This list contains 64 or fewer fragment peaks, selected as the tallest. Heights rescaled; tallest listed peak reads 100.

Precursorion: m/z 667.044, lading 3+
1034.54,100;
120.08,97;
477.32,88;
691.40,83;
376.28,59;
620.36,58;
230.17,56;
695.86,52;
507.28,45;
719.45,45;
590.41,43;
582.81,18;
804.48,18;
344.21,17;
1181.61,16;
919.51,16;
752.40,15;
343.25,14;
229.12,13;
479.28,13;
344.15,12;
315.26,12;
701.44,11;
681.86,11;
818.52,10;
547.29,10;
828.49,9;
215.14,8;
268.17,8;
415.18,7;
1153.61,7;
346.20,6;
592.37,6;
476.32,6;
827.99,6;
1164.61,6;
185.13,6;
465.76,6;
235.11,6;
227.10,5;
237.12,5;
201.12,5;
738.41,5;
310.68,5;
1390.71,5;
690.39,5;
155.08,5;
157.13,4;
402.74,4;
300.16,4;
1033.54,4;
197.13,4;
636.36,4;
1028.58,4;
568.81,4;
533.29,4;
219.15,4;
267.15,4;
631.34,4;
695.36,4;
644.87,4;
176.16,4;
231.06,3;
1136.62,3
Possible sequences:
1) [TMT6plex]-NYIALDDFVEITK[TMT6plex] (confidence 0.99)
Molecular formula: C87[13C]8H149N17[15N]2O27
Theoretical neutral mass: 1998.1079 Da
Bond coverage: 12 of 12
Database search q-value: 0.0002
Organism: Homo sapiens
Observed mass: 1998.110 Da
Matched peaks: 120.08 (F immonium) | 157.13 (int IA-CO) | 185.13 (int IA) | 197.13 (int IT-H2O) | 201.12 (int LD-CO) | 215.14 (int IT) | 229.12 (int LD) | 230.17 (whole tag) | 231.06 (int DD) | 300.16 (int ALD) | 344.15 (int LDD) | 344.21 (b1) | 376.28 (y1) | 415.18 (int ALDD) | 477.32 (y2) | 479.28 (a2) | 507.28 (b2) | 590.41 (y3) | 592.37 (a3) | 620.36 (b3) | 691.40 (b4) | 701.44 (y4-H2O) | 719.45 (y4) | 804.48 (b5) | 818.52 (y5) | 919.51 (b6) | 1034.54 (b7) | 1153.61 (a8) | 1181.61 (b8)

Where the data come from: Taxon: Homo sapiens. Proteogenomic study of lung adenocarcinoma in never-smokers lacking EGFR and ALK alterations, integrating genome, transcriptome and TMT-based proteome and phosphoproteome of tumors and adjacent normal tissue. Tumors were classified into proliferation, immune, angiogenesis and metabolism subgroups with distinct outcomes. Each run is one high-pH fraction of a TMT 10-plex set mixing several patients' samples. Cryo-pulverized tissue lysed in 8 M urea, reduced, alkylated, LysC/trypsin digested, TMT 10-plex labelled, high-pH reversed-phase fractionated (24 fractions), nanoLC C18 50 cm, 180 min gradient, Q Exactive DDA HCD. Sample details: material: lung tissue; clinical group: never-smoker lung adenocarcinoma without EGFR or ALK alteration; extract: tryptic peptides, high-pH reversed-phase fraction, global proteome; fraction: 19. The sample was digested using trypsin. Instrument and fragmentation method: Q Exactive, HCD.